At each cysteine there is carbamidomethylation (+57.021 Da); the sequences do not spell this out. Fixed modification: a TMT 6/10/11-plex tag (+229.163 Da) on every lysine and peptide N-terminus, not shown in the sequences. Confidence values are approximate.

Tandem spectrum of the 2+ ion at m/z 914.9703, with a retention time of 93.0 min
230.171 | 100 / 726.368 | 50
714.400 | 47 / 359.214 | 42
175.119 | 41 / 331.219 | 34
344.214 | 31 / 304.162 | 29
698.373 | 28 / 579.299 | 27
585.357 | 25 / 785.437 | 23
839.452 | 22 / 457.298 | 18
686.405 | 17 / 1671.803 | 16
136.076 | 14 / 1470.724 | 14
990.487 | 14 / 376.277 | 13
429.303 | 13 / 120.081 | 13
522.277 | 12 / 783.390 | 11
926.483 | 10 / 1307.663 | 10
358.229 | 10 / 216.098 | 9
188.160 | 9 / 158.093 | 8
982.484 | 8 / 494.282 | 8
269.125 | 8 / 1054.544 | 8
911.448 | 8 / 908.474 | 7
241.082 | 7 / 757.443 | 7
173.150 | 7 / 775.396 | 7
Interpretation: EYGFISQTLQEER
ID confidence: 0.99
Mods: only the fixed ones; Elemental formula: C78[13C]4H126N19[15N]O27; Monoisotopic mass: 1827.9206 Da; Precursor error: +3.0 ppm; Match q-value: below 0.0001; Source protein: Transmembrane and coiled-coil domain protein 3 (Tmcc3, Q8R310); Location: 318-330; Order not shown by the fragments: T8-E11
Identified fragments:
intact tag: 230.171
b4: 726.368
b1: 359.214
y1: 175.119
a1: 331.219
y2: 304.162
a4: 698.373
b3: 579.299
b5: 839.452
imm. Y: 136.076
y12: 1470.724
y8: 990.487
imm. F: 120.081
b2: 522.277
b6: 926.483
y11: 1307.663
internal SQ: 216.098
y1-17: 158.093
a2: 494.282
b7: 1054.544
b6-18: 908.474
y6: 775.396

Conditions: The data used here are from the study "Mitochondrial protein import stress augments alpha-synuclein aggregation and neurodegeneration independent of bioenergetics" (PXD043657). The sample was taken from Mus musculus. Mouse model of Parkinson disease expressing A53T alpha-synuclein was compared with the same model carrying a mild mitochondrial protein import clogger (Ant1 mutant). Detergent-insoluble fractions of spinal cord were analysed by TMT proteomics to find co-aggregating mitochondrial proteins. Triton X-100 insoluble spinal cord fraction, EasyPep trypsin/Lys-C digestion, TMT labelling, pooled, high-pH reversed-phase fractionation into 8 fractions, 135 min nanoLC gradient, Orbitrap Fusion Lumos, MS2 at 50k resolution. Conditions of this sample: material: spinal cord, Triton X-100 insoluble fraction; extract: 0.5% Triton X-100 insoluble fraction. Proteolysis was carried out with trypsin. MS/MS acquired on Orbitrap Fusion Lumos.